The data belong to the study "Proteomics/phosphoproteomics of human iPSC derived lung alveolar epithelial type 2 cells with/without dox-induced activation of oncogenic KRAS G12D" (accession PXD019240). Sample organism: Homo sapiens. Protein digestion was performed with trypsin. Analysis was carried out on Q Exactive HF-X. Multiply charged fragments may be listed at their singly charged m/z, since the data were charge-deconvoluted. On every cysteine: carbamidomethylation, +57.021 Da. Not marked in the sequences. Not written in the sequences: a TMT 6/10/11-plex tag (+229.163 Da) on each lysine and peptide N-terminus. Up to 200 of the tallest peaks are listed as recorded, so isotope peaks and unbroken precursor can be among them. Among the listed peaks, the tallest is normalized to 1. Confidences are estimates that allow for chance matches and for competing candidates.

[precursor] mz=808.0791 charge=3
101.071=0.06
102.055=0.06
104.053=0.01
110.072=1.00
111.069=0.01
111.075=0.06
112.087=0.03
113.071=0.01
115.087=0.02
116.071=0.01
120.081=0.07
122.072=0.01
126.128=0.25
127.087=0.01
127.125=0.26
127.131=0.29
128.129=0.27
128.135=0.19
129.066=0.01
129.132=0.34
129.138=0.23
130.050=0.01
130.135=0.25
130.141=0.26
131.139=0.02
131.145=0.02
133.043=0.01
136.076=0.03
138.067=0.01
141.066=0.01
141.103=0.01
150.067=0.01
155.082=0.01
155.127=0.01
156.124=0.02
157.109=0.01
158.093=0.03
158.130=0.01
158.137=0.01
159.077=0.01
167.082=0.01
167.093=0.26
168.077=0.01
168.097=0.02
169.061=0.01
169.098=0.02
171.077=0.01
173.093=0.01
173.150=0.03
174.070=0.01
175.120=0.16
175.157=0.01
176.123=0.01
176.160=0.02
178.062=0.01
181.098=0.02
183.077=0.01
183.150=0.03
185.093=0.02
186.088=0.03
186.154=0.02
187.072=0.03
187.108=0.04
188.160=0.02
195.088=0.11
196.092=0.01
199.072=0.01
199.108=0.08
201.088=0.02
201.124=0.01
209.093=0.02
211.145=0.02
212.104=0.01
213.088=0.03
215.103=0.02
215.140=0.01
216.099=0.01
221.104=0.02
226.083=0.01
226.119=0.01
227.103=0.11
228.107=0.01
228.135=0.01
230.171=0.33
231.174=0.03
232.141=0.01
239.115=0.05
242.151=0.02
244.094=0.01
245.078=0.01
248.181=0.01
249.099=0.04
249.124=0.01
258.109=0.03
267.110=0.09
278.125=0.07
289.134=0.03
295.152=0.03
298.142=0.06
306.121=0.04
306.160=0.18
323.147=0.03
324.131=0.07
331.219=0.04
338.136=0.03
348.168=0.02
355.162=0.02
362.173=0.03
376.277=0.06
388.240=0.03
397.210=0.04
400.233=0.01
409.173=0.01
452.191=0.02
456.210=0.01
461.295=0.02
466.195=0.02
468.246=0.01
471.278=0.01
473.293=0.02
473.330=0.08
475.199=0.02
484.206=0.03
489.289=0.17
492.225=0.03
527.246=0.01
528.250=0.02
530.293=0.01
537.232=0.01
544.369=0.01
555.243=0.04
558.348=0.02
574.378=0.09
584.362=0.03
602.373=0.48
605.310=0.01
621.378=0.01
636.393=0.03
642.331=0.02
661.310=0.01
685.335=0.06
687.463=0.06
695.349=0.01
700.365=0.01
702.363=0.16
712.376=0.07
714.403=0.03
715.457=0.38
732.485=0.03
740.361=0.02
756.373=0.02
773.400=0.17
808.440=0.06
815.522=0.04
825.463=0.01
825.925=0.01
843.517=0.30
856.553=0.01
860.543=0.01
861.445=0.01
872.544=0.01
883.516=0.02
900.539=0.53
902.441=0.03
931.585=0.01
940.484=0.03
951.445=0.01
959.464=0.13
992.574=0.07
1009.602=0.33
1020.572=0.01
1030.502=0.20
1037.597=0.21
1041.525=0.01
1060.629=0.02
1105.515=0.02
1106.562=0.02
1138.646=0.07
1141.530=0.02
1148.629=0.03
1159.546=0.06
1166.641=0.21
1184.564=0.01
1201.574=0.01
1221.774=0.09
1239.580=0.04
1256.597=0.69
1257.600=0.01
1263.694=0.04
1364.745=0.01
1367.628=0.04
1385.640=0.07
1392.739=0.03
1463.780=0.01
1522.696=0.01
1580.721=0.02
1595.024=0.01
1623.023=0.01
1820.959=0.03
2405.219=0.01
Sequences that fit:
1. TGTLIQGHEPEAGEAPLGEMR (near certain)
Formula: C100[13C]4H169N28[15N]O35S
Theoretical neutral mass: 2421.2161 Da
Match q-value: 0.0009
Protein match: Zinc finger protein 516 (ZNF516, Q92618)
Protein positions: 86-106
Species: Homo sapiens
Measured neutral mass: 2421.215 Da
Order not fixed by the main ion series: G18-E19
Peak labels: 101.071 [imm Q]; 102.055 [imm E]; 104.053 [imm M]; 110.072 [imm H]; 111.075 [imm H 13C]; 112.087 [imm R-NH3]; 126.128 [tag reporter]; 127.125 [tag reporter]; 127.131 [tag reporter]; 128.129 [tag reporter]; 128.135 [tag reporter]; 129.066 [int. AG]; 129.132 [tag reporter]; 129.138 [tag reporter]; 130.135 [tag reporter]; 130.141 [tag reporter]; 131.139 [tag reporter]; 131.145 [tag reporter]; 141.066 [int. GT-H2O]; 141.103 [int. AP-CO]; 157.109 [y1-H2O]; 158.093 [y1-NH3]; 159.077 [int. GT]; 167.093 [int. GH-CO]; 168.097 [int. GH-CO 13C]; 169.061 [int. GE-H2O]; 169.098 [int. AP]; 173.093 [int. EA-CO]; 175.120 [y1]; 176.123 [y1 13C]; 183.077 [int. EA-H2O]; 183.150 [int. PL-CO]; 186.088 [int. QG]; 187.072 [int. GE]; 195.088 [int. GH]; 196.092 [int. GH 13C]; 199.108 [int. EP-CO]; 201.088 [int. EA]; 209.093 [int. EP-H2O]; 211.145 [int. PL]; 215.140 [int. TL]; 227.103 [int. EP]; 228.107 [int. EP 13C]; 230.171 [whole tag]; 231.174 [whole tag 13C]; 239.115 [int. HE-CO]; 242.151 [int. IQ]; 249.099 [int. HE-H2O]; 258.109 [int. EAG]; 267.110 [int. HE]; 289.134 [y2-NH3]; 298.142 [int. PEA]; 306.121 [int. GHE-H2O]; 306.160 [y2]; 323.147 [int. QGH]; 324.131 [int. GHE]; 331.219 [b1]; 355.162 [int. PEAG]; 388.240 [b2]; 397.210 [int. PLGE]; 452.191 [int. QGHE]; 461.295 [a3]; 471.278 [b3-H2O]; 475.199 [y4-NH3]; 484.206 [int. PEAGE]; 489.289 [b3]; 492.225 [y4]; 528.250 [int. PLGEM]; 555.243 [int. PEAGEA]; 574.378 [a4]; 584.362 [b4-H2O]; 602.373 [b4]; 605.310 [y5]; 685.335 [y6-NH3]; 687.463 [a5]; 702.363 [y6]; 715.457 [b5]; 756.373 [y7-NH3]; 773.400 [y7]; 815.522 [a6]; 843.517 [b6]; 872.544 [a7]; 883.516 [b7-NH3]; 900.539 [b7]; 902.441 [y8]; 959.464 [y9]; 1009.602 [a8]; 1020.572 [b8-NH3]; 1030.502 [y10]; 1037.597 [b8]; 1138.646 [a9]; 1141.530 [y11-H2O]; 1148.629 [b9-H2O]; 1159.546 [y11]; 1166.641 [b9]; 1239.580 [y12-NH3]; 1256.597 [y12]; 1257.600 [y12 13C]; 1263.694 [b10]; 1364.745 [a11]; 1367.628 [y13-H2O]; 1385.640 [y13]; 1392.739 [b11]; 1463.780 [b12]; 1522.696 [y14]